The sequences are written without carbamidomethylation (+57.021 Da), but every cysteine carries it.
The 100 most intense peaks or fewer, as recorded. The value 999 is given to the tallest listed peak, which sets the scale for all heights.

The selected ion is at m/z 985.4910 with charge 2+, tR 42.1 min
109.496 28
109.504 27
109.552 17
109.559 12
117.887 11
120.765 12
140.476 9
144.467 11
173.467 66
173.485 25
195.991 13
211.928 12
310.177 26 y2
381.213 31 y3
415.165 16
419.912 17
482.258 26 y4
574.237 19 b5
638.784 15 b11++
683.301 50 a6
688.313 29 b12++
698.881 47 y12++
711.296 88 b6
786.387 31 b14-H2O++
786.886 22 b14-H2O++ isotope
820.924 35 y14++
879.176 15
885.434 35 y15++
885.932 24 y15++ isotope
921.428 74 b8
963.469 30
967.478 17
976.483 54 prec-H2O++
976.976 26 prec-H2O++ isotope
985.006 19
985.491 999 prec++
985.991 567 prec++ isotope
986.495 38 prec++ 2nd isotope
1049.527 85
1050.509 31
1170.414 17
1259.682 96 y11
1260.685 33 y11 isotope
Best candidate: TVEEDHPIPEEVLTAYK
Probability correct: 0.99
PTMs: none
Elemental formula: C88H136N20O31
Theoretical neutral mass: 1968.9680 Da
Mass error: -0.3 ppm
Bond coverage: 10 of 16
Observed mass: 1968.967 Da
Order taken from the database: T1-V2, E4-D5, P7-I8, P9-E11, Y16-K17

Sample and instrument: This one is from Schizosaccharomyces japonicus. The sample: material: vegetative cells; genotype: Pab2-TurboID fusion; treatment: bait: Pab2-TurboID proximity labeling; extract: streptavidin enrichment of biotinylated proteins. Proteolysis was carried out with trypsin. Note that the data were acquired on Orbitrap Fusion with HCD fragmentation.